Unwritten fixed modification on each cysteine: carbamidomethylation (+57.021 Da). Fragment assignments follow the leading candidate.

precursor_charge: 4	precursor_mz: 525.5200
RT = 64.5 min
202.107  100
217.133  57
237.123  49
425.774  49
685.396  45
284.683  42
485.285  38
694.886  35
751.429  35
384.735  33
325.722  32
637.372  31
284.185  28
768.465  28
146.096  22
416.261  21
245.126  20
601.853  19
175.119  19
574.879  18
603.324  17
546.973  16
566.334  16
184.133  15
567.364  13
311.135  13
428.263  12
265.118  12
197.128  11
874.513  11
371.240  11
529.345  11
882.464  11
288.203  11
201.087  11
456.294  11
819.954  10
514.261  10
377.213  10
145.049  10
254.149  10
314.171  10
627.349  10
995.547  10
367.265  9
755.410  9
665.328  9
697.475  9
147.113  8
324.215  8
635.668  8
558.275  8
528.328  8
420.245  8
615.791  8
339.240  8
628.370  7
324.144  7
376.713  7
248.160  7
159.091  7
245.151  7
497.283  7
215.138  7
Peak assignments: 175.119 y1 +R, 288.203 y2 +L, 416.261 y3 +Q, 529.345 y4 +L, 874.513 y7 +PTF, 566.334 y9 2+ +TR, 601.853 y10 2+ +A, 637.372 y11 2+ +A, 694.886 y12 2+ +D, 751.429 y13 2+ +L, 819.954 y14 2+ +H, 546.973 y14 3+, 628.370 y11-H2O 2+, 159.091 W immonium
Call: NCWHLDAATRPTFLQLR
Probability: 0.99
Next best: none in contention
Formula: C93H143N29O25S | Calculated mass: 2098.0531 Da | Intensity explained: 21% | Bonds covered: 11 of 16 | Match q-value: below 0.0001 | Taxon: Mus musculus | Observed mass: 2098.051 Da

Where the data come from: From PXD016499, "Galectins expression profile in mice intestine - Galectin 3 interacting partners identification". Sample origin: Mus musculus. Experimental condition: strain: C57BL/6; material: jejunum enterocytes. The peptides come from proteins digested with trypsin. MS2 fragmentation method: HCD.